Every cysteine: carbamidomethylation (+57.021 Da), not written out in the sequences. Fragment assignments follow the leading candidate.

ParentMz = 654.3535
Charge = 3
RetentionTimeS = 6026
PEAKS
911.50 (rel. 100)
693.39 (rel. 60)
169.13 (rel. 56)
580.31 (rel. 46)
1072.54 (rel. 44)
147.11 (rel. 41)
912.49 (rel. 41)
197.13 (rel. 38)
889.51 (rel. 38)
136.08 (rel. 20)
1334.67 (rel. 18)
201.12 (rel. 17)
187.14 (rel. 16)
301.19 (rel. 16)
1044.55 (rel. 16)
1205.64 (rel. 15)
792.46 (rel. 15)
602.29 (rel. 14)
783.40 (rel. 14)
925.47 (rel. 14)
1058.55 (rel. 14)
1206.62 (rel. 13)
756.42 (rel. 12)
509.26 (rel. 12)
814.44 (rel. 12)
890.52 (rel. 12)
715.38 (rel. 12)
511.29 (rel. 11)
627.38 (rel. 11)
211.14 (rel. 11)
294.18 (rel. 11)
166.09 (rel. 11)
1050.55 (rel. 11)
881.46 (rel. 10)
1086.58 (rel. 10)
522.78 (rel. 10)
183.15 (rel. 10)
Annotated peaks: none made
Matches: no confident match

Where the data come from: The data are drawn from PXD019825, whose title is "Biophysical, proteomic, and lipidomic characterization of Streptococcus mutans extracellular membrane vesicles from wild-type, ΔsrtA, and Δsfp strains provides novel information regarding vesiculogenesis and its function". organism=Streptococcus mutans serotype C. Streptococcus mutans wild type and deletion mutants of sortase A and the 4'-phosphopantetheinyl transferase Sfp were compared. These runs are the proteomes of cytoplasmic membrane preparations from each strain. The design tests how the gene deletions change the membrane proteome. Recorded for this sample: material: cytoplasmic membrane; medium: Terleckyj defined medium; genotype: srtA deletion. Enzymatic digestion was performed using trypsin. The instrument in this experiment was Q Exactive HF.